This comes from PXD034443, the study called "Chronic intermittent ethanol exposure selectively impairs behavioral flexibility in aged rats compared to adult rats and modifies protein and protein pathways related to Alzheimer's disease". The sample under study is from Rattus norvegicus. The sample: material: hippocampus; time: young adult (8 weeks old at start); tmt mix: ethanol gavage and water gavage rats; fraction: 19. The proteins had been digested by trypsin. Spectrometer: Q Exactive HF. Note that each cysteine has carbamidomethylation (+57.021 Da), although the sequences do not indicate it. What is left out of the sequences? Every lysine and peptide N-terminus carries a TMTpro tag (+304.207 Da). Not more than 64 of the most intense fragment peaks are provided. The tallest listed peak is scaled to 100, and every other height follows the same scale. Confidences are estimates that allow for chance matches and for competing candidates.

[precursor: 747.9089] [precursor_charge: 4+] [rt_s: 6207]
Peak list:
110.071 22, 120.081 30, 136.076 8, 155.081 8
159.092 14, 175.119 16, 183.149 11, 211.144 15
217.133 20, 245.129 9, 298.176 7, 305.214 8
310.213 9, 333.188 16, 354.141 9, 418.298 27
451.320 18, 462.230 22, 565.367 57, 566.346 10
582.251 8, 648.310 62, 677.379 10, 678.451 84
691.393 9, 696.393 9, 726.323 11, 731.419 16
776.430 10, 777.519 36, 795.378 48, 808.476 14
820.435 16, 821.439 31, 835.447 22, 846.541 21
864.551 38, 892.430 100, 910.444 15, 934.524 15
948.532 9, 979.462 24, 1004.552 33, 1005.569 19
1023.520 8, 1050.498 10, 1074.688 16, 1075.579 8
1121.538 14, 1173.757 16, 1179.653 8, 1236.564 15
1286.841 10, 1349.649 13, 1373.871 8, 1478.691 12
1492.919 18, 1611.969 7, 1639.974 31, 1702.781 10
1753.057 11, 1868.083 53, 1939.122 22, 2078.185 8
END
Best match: LFLVSPLVISHEIDAASPFWEASR
Assignment confidence: 0.99
Mods: only the fixed ones; Formula: C134[13C]7H215N31[15N]2O38; Monoisotopic mass: 2987.6081 Da; Mass error: -0.5 ppm; Backbone bonds with an ion: 21 of 23; Organism: Rattus norvegicus; Measured neutral mass: 2987.606 Da
Fragment assignments: y7 at 892.43, b3 at 678.45, y5 at 648.31, b2 at 565.37, b14 at 1868.08, y6 at 795.38, b5 at 864.55, b4 at 777.52, b12 at 1639.97, imm(F) at 120.08, b1 at 418.30, y8 at 979.46, imm(H) at 110.07, y4 at 462.23, b15 at 1939.12, b5-H2O at 846.54, internal PF-CO at 217.13, b11-H2O at 1492.92, y3 at 333.19, y1 at 175.12, b8 at 1173.76, b7 at 1074.69, y11 at 1236.56, internal PL at 211.14, imm(W) at 159.09, y10 at 1121.54, y12 at 1349.65, y13 at 1478.69, internal PL-CO at 183.15, b13 at 1753.06, b9 at 1286.84, y15 at 1702.78, y9 at 1050.50, internal SHE at 354.14, internal PF at 245.13, internal PLV at 310.21, whole tag at 305.21, b10 at 1373.87, a12 at 1611.97, internal SPL at 298.18
Apparently also in the isolation window: SLADELALVDVLEDK (3+, m/z 746.76): y1 at 451.32, y2 at 566.35, b4 at 691.39, y4 at 808.48, b5 at 820.44, b7 at 1004.55